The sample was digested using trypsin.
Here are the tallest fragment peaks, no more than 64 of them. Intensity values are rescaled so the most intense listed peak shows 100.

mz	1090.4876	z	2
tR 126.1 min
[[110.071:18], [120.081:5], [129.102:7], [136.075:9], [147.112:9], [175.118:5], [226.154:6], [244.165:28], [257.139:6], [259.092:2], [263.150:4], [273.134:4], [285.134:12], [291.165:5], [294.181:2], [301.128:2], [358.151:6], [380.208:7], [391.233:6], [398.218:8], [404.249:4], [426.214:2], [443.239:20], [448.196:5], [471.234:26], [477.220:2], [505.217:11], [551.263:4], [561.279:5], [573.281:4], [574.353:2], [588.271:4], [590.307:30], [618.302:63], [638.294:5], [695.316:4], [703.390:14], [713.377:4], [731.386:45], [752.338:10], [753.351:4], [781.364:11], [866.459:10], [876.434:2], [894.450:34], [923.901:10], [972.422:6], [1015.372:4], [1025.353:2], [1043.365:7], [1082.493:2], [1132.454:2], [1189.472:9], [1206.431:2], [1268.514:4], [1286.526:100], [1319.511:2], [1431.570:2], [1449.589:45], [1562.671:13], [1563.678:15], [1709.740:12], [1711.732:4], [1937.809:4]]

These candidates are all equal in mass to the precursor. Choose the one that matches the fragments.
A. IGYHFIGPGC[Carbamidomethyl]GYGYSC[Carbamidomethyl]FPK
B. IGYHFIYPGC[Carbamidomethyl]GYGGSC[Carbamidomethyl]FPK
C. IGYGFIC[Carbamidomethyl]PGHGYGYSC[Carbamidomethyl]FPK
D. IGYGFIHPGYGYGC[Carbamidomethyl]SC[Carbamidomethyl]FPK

IGYHFIYPGC[Carbamidomethyl]GYGGSC[Carbamidomethyl]FPK, labeled B. Ion matches (b and y): 12 for A, 19 for B, 6 for C and 6 for D.

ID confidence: 99%
Ion assignments: 110.071 Imm-H; 120.081 Imm-F; 129.102 y1-H2O; 136.075 Imm-Y; 147.112 y1; 226.154 y2-H2O; 244.165 y2; 257.139 internal-HF-CO; 273.134 internal-YH-CO; 285.134 internal-HF; 301.128 internal-YH; 358.151 internal-GYH; 391.233 y3; 398.218 internal-HFI; 443.239 a4; 448.196 internal-YHF; 471.234 b4; 505.217 internal-GYHF; 551.263 y4; 561.279 internal-YHFI; 590.307 a5; 618.302 b5; 638.294 y5; 695.316 y6; 703.390 a6; 713.377 b6-H2O; 731.386 b6; 752.338 y7; 866.459 a7; 876.434 b7-H2O; 894.450 b7; 923.901 y16^2; 972.422 y9; 1132.454 y10; 1189.472 y11; 1268.514 y12-H2O; 1286.526 y12; 1431.570 y13-H2O; 1449.589 y13; 1562.671 y14; 1563.678 y14+i; 1709.740 y15